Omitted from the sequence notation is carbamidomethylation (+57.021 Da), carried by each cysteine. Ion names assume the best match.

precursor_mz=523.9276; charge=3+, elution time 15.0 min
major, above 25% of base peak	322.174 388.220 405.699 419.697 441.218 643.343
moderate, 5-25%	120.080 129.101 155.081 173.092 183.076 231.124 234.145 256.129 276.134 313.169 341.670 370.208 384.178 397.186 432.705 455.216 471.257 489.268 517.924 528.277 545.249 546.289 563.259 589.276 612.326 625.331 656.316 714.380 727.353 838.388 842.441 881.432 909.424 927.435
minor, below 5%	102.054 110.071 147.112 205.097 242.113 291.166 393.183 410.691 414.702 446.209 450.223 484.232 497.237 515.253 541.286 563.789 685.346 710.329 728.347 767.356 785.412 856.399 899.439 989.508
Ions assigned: 147.112 (y1), 234.145 (y2), 291.166 (y3), 388.220 (y4), 489.268 (y5), 546.289 (y6), 643.343 (y7), 322.174 (y7^2), 714.380 (y8), 785.412 (y9), 842.441 (y10), 989.508 (y11), 563.789 (y12^2), 685.346 (y14^2), 728.347 (b6), 393.183 (b7^2), 856.399 (b8), 927.435 (b9), 129.101 (y1-H2O), 370.208 (y4-H2O), 471.257 (y5-H2O), 528.277 (y6-H2O), 625.331 (y7-H2O), 313.169 (y7-H2O^2), 183.076 (b2-H2O), 563.259 (b5-H2O), 710.329 (b6-H2O), 767.356 (b7-H2O), 384.178 (b7-H2O^2), 838.388 (b8-H2O), 419.697 (b8-H2O^2), 909.424 (b9-H2O), 455.216 (b9-H2O^2), 102.054 (a1), 173.092 (a2), 899.439 (a9), 517.924 (prec-H2O^3), 155.081 (int. PG), 205.097 (int. FG), 242.113 (int. PGS), 256.129 (int. PGT), 276.134 (int. FGA), 497.237 (int. PGTPGS), 110.071 (imm(H)), 120.080 (imm(F))
Peptide matches:
1. EADKHFGAAPGTPGSK (firm, 99%)
Formula: C68H104N20O23
Theoretical neutral mass: 1568.7583 Da
Mass error: +1.7 ppm
Backbone bonds with an ion: 13 of 15
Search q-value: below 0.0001
Protein: Ribosomal protein RPL18 (RPL18, A0A125YRB1)
Protein positions: 146-161
Protein's organism: Toxoplasma gondii
Observed mass: 1568.761 Da
Order not shown by the fragments: E1-A2, D3-K4

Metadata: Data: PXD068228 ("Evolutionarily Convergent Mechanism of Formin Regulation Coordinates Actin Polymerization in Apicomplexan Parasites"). Sample origin: Toxoplasma gondii ME49. The study asks how formin 1 (FRM1) in Toxoplasma gondii is positioned at the parasite apex and regulated during the switch from intracellular replication to motility. Proteins bound to beads, likely co-purifying with FRM1, were identified by mass spectrometry; this revealed a complex with a protein methyltransferase. Proteolysis was carried out with trypsin. Data acquired on Orbitrap Eclipse.